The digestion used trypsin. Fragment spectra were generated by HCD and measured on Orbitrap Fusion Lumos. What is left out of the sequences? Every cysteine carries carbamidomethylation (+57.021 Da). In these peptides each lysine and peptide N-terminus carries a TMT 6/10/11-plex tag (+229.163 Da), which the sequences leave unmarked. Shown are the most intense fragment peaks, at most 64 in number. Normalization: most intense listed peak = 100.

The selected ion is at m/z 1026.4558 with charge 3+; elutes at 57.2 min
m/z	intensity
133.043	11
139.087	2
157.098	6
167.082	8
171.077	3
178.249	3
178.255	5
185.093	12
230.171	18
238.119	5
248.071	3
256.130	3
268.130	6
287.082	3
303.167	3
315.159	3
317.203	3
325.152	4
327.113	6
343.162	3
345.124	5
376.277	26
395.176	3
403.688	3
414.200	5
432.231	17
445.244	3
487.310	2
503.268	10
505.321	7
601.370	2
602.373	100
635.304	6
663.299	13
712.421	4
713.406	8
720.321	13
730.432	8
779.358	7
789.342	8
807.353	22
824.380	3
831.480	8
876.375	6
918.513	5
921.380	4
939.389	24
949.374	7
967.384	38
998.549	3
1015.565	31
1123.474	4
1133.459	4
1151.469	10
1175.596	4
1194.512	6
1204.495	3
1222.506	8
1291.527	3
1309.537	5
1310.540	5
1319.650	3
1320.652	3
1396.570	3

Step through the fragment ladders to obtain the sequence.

The precursor sits at m/z 1026.4558 with charge 3+, so the neutral mass is 3076.346 Da.

Starting from water plus a proton (19.018), the y series reads from the C-terminus:
y1 376.277: +357.259 = K(+229.16)
y2 505.321: +129.044 = E
y3 602.373: +97.052 = P
y4 730.432: +128.059 = Q
y5 831.480: +101.048 = T
y6 918.513: +87.033 = S
y7 1015.565: +97.052 = P
y8 1175.596: +160.031 = C(+57.02)
y10 1319.650: +144.054 = tentatively G + S, order unknown
The whole peptide (MH+) lies 1757.70 above the last y ion, matching a gap that this step does not resolve

Starting from a proton (1.007), the b series reads from the N-terminus:
b1 317.203: +316.196 = S with the terminal +229.16
b2 432.231: +115.028 = D
b3 503.268: +71.037 = A
b4 663.299: +160.031 = C(+57.02)
b5 720.321: +57.022 = G
b6 807.353: +87.032 = S
b7 967.384: +160.031 = C(+57.02)
b9 1151.469: +184.085 = tentatively P + S, order unknown
b10 1222.506: +71.037 = A
b11 1309.537: +87.031 = S
b12 1396.570: +87.033 = S

Between the cleavages of b 1396.570 and y 1319.650, by the precursor mass: 362.14 = a gap that this step does not resolve

From these steps alone: SDACGSC[gap 184.085]ASS[gap 362.14][gap 144.054]CPSTQPEK.

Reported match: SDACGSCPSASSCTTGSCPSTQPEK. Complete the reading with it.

- PS: calculated 184.085, observed 184.085
- C(+57.02)TT: calculated 362.126, observed 362.14
- GS: calculated 144.053, observed 144.054
Its calculated mass is 3076.325 Da, and the precursor gives 3076.346.

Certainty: 99%
Fragment assignments:
| m/z | ion |
|---|---|
| 133.043 | immonium C(cam) |
| 157.098 | internal PS-CO |
| 167.082 | internal PS-H2O |
| 185.093 | internal PS |
| 230.171 | tag ion |
| 238.119 | internal PSA-H2O |
| 248.071 | internal SC |
| 256.130 | internal PSA |
| 317.203 | b1 |
| 327.113 | internal SCP-H2O |
| 343.162 | internal PSAS |
| 345.124 | internal SCP |
| 376.277 | y1 |
| 414.200 | internal PSTQ |
| 432.231 | b2 |
| 487.310 | y2-H2O |
| 503.268 | b3 |
| 505.321 | y2 |
| 602.373 | y3 |
| 635.304 | a4 |
| 663.299 | b4 |
| 712.421 | y4-H2O |
| 713.406 | y4-NH3 |
| 720.321 | b5 |
| 730.432 | y4 |
| 779.358 | a6 |
| 789.342 | b6-H2O |
| 807.353 | b6 |
| 831.480 | y5 |
| 918.513 | y6 |
| 939.389 | a7 |
| 949.374 | b7-H2O |
| 967.384 | b7 |
| 1015.565 | y7 |
| 1123.474 | a9 |
| 1133.459 | b9-H2O |
| 1151.469 | b9 |
| 1175.596 | y8 |
| 1194.512 | a10 |
| 1204.495 | b10-H2O |
| 1222.506 | b10 |
| 1291.527 | b11-H2O |
| 1309.537 | b11 |
| 1310.540 | b11 M+1 |
| 1319.650 | y10 |
| 1320.652 | y10 M+1 |
| 1396.570 | b12 |